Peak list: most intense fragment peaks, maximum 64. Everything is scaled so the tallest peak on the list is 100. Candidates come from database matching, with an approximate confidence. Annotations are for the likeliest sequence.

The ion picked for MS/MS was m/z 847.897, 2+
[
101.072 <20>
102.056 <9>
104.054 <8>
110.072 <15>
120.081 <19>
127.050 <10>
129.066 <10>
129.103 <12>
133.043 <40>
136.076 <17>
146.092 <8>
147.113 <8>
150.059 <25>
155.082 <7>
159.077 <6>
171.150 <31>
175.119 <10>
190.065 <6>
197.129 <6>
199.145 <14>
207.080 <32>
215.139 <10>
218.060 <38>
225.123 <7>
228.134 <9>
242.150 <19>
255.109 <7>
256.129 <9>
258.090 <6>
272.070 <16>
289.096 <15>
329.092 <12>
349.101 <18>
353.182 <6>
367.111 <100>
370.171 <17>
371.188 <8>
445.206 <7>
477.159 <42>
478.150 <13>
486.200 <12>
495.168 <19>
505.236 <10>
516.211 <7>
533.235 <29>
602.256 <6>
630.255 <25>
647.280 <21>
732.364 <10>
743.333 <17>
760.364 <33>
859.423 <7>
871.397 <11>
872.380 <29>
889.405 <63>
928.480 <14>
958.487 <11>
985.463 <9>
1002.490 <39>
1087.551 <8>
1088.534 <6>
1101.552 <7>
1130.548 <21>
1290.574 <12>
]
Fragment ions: 150.06 is y1 +M | 207.08 is y2 +G | 367.11 is y3 +C(cam) | 495.17 is y4 +Q | 199.15 is b2 +VV | 1087.55 is b10 | 349.10 is y3-H2O | 477.16 is y4-H2O | 171.15 is a2 | 256.13 is int PGT | 370.17 is int PGTN | 533.24 is int PGTNY | 647.28 is int PGTNYN | 101.07 is imm(Q) | 102.06 is imm(E) | 104.05 is imm(M) | 133.04 is imm(C(cam)) | 136.08 is imm(Y)
Top candidate: VVPGTNYNLEIQC(cam)GM
Probability: 99%
Modified residues: carbamidomethylation on C13
Protein: Sodium stibogluconate resistance protein (Tb07.27E10.660, Q57ZF5)
Position in protein: 374-388
Organism: Trypanosoma brucei
Neutral mass: 1693.779 Da
Cleavage: one end was not made by the enzyme

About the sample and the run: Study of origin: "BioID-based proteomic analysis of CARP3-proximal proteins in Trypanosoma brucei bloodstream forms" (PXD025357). Sample species: Trypanosoma brucei. Sample conditions: material: cells; time: bloodstream form. Protease for the digest: trypsin. Recorded on Q Exactive. Peaks come from MaxQuant's processed lists, in which most multiply charged fragments are given as 1+.